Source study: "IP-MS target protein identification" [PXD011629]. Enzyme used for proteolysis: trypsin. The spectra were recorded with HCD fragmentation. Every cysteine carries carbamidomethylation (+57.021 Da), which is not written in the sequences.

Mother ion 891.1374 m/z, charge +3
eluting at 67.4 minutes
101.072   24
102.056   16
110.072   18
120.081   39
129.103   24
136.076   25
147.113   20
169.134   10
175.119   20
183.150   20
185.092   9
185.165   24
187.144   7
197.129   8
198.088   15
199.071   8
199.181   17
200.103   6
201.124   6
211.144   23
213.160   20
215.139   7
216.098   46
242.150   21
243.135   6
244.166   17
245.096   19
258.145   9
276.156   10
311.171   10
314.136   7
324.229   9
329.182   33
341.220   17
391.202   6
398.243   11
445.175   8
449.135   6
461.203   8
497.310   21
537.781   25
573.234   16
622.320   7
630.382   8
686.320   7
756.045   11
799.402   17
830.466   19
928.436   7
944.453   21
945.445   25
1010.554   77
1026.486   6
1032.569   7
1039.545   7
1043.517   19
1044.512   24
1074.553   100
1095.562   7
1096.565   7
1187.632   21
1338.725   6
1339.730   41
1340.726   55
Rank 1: VLQGVNGEM(ox)VLSQLLPM(ox)AEQLLEK
Confidence: 0.99
Competing matches: none
Molecular formula: C116H199N29O38S2
Monoisotopic mass: 2670.3972 Da
Share of listed intensity explained: 51%
Taxon: Homo sapiens
Observed mass: 2670.390 Da
Fragment ions: immonium Q 101.072, immonium E 102.056, y1-H2O+ 129.103, y1+ 147.113, a2+ 185.165, b2+ 213.160, y2-H2O+ 258.145, y2+ 276.156, internal-LSQ-H2O 311.171, internal-LLP 324.229, internal-LSQ 329.182, b3+ 341.220, b4+ 398.243, internal-PM(ox)AE 445.175, b5+ 497.310, y9++ 537.781, internal-PM(ox)AEQ 573.234, y5+ 630.382, internal-PM(ox)AEQL 686.320, y7+ 830.466, b9+ 944.453, y9-CH4SO+ 1010.554, b10-NH3+ 1026.486, b10+ 1043.517, b10+ 13C 1044.512, y9+ 1074.553, y10+ 1187.632